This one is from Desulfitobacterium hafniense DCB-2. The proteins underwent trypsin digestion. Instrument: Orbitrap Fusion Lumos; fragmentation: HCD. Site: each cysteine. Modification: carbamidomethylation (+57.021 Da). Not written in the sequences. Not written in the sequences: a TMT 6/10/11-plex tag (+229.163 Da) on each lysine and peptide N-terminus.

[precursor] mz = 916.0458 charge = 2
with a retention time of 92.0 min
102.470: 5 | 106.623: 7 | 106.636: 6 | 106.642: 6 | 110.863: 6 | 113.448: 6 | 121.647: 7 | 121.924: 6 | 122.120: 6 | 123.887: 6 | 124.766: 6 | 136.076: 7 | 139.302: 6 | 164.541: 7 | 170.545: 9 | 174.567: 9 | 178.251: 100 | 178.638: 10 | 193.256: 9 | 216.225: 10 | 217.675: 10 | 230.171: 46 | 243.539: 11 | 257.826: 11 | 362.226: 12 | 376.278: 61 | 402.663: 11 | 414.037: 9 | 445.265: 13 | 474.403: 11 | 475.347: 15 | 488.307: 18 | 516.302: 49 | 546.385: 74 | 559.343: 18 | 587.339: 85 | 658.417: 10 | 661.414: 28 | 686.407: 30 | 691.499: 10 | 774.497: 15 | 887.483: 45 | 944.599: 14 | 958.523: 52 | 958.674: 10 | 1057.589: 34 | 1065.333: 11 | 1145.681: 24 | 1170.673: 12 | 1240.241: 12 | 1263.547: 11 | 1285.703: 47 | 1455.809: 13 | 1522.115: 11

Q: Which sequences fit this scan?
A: GGTAAVSNAVIDAVK
Match probability: 0.99

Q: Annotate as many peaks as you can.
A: whole tag = 230.171 | y1 = 376.278 | b3 = 445.265 | y2 = 475.347 | a4 = 488.307 | b4 = 516.302 | y3 = 546.385 | a5 = 559.343 | b5 = 587.339 | a6 = 658.417 | y4 = 661.414 | b6 = 686.407 | y5 = 774.497 | b8 = 887.483 | y7 = 944.599 | b9 = 958.523 | b10 = 1057.589 | y9 = 1145.681 | b11 = 1170.673 | b12 = 1285.703 | b14 = 1455.809

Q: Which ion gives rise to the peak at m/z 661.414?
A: The peak at m/z 661.414 is y4: the last 4 residues (DAVK), charge 1+.

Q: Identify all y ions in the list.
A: y1, y2, y3, y4, y5, y7 and y9.